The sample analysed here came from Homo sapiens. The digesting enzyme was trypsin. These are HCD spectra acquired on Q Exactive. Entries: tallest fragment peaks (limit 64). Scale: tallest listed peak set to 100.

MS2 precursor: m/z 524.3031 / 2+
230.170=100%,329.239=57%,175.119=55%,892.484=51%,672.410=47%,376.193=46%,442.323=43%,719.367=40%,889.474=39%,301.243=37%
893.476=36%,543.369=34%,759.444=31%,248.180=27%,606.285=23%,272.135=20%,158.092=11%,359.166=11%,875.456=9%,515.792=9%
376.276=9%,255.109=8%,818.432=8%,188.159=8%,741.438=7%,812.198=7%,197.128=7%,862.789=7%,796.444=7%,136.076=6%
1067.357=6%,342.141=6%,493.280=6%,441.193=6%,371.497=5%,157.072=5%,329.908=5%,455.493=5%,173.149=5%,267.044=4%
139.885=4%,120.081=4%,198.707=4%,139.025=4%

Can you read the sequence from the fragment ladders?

The precursor ion (m/z 524.3031, charge 2+) has a neutral mass of 1046.592 Da.

y ions: C-terminus first, starting mass water plus a proton (19.018):
y1 175.119: +156.101 = R
y3 376.193: +201.074 = a gap that could be N + S
y5 606.285: +230.092 = a gap that could be E + T, or M + V
y6 719.367: +113.082 = L/I
Remainder from the last y ion to MH+: 328.23 = V with the terminal +229.16

b-ion series, N-terminus onward, starting at 1.007 (a proton):
b1 329.239: +328.232 = V with the terminal +229.16
b2 442.323: +113.084 = L/I
b3 543.369: +101.046 = T
b4 672.410: +129.041 = E
b5 759.444: +87.034 = S
MH+ minus water minus the last b ion: 270.14 = a gap that could be N + R

From b 759.444, y 175.119 and the neutral mass: 114.04 = N

The peptide comes out as [TMT6plex]-VLTESNR, calculated mass 1046.592 Da. The mass differences alone cannot distinguish L from I.

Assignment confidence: 99%
Annotated peaks:
y1	175.119
y3	376.193
y5	606.285
y6	719.367
b1	329.239
b2	442.323
b3	543.369
b4	672.410
b5	759.444
y1-NH3	158.092
y2-NH3	272.135
y3-NH3	359.166
b5-H2O	741.438
a1	301.243
p-NH3^2	515.792
intact tag	230.170